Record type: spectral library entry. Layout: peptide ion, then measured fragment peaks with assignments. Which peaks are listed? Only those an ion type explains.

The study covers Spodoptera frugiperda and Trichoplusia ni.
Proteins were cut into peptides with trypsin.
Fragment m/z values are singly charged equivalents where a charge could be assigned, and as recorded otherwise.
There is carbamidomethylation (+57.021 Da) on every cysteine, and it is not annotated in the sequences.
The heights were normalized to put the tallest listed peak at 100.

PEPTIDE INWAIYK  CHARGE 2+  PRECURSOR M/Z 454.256
129.103	23	y1-H2O
130.087	11	y1-NH3
136.076	33	imm Y
147.113	27	y1
157.134	3	internal AI-CO
159.092	17	imm W
185.129	3	internal AI
200.140	11	a2
211.108	17	b2-NH3
228.135	26	b2
230.130	5	internal WA-CO
249.159	6	internal IY-CO
258.124	40	internal WA
273.135	10	internal NW-CO
277.155	3	internal IY
292.166	10	y2-H2O
301.130	46	internal NW
310.176	91	y2
348.193	2	internal AIY
371.208	19	internal WAI
372.167	75	internal NWA
397.185	4	b3-NH3
414.216	5	b3
423.261	41	y3
457.255	2	a4
468.224	16	b4-NH3
485.251	21	b4
494.298	48	y4
581.312	2	b5-NH3
663.348	7	y5-NH3
680.378	71	y5
777.394	41	y6-NH3
794.420	100	y6
Certainty: 0.99

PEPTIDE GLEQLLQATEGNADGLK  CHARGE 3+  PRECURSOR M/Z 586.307
143.119	51	a2
147.112	9	y1
171.112	27	b2
173.093	6	internal AT
242.151	11	internal QL
317.219	24	y3
503.286	9	y5
524.276	8	b5-NH3
541.298	23	b5
543.756	7	y11-NH3 2+
654.378	9	b6
674.346	100	y7
785.378	11	y8-H2O
803.390	59	y8
904.432	44	y9
957.463	23	y10-H2O
975.479	51	y10
Certainty: 0.99

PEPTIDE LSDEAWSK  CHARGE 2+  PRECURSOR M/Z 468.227
129.103	4	y1-H2O
130.086	1	y1-NH3
147.113	4	y1
159.092	11	imm W
173.129	22	a2
175.071	1	internal SD-CO
183.112	1	b2-H2O
201.124	12	b2
203.066	3	internal SD
216.135	3	y2-H2O
217.082	1	internal DE-CO
234.145	18	y2
245.077	5	internal DE
258.124	2	internal AW
274.119	1	internal WS
298.139	2	b3-H2O
316.114	10	internal DEA
316.151	1	b3
332.109	7	internal SDE
387.166	1	internal EAW
402.215	1	y3-H2O
403.146	16	internal SDEA
420.225	22	y3
474.200	2	internal EAWS
491.261	17	y4
502.193	3	internal DEAW
602.294	4	y5-H2O
620.304	19	y5
717.318	3	y6-H2O
735.332	48	y6
804.354	9	y7-H2O
822.364	100	y7
Certainty: 0.99

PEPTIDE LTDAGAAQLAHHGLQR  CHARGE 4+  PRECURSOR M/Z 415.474
175.119	27	y1
187.144	20	a2
200.103	27	internal AGA
215.139	15	b2
244.093	14	internal DAG
303.179	8	y2
305.675	20	y5 2+
473.284	56	y4
610.343	100	y5
665.362	20	y13 2+
747.403	88	y6
818.438	75	y7
931.519	58	y8
1042.556	73	y9-NH3
1201.656	17	y11
1258.684	65	y12
Certainty: 0.99